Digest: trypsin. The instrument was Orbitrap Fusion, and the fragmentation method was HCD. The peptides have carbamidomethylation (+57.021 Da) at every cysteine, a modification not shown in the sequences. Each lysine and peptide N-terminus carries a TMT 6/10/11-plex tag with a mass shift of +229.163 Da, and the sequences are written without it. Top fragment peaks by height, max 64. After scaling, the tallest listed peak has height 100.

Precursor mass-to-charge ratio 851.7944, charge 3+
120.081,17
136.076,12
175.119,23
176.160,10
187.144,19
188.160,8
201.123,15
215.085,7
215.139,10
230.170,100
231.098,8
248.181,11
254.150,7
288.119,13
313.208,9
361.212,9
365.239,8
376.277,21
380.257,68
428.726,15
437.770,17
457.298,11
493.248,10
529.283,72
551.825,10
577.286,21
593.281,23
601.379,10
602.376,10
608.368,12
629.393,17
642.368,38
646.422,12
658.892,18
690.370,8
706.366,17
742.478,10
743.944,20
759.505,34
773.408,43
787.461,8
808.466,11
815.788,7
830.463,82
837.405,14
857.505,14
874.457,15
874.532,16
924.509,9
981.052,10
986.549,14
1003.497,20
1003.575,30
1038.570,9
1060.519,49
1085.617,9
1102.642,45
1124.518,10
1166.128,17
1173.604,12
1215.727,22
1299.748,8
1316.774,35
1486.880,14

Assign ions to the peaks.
{"y1 +R": 175.119, "y3 +NK": 646.422, "y4 +I": 759.505, "y4^2": 380.257, "y5 +D": 874.532, "y5^2": 437.770, "y6 +E": 1003.575, "y7 +V": 1102.642, "y7^2": 551.825, "y8 +I": 1215.727, "y8^2": 608.368, "y9 +T": 1316.774, "y9^2": 658.892, "y11 +GI": 1486.880, "y11^2": 743.944, "y12^2 +E": 808.466, "y14^2 +MT": 924.509, "y15^2 +I": 981.052, "y16^2 +D": 1038.570, "b3 +M(ox)TD": 593.281, "b4 +I": 706.366, "b5 +M": 837.405, "b8 +TEG": 1124.518, "y3-NH3": 629.393, "y4-NH3": 742.478, "y5-NH3": 857.505, "y6-NH3": 986.549, "y7-NH3": 1085.617, "y9-NH3": 1299.748, "b3-CH4SO": 529.283, "b4-CH4SO": 642.368, "b5-CH4SO": 773.408, "b6-CH4SO": 874.457, "b7-CH4SO": 1003.497, "b8-CH4SO": 1060.519, "b9-CH4SO": 1173.604, "precursor-CH4SO^3": 830.463, "int IT-CO": 187.144, "int IT": 215.139, "int TE": 231.098, "int TEG": 288.119, "tag ion": 230.170}

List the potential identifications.
1. M(ox)TDIMTEGITIVEDINKR | 0.95

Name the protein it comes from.
Syntaxin-binding protein 1 (Stxbp1, P61765), residues 47 to 64.

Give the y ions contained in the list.
y1, y3, y4, y5, y6, y7, y8, y9, y11, y12, y14, y15 and y16.

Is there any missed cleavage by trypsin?
Number missed: 1, directly after K17.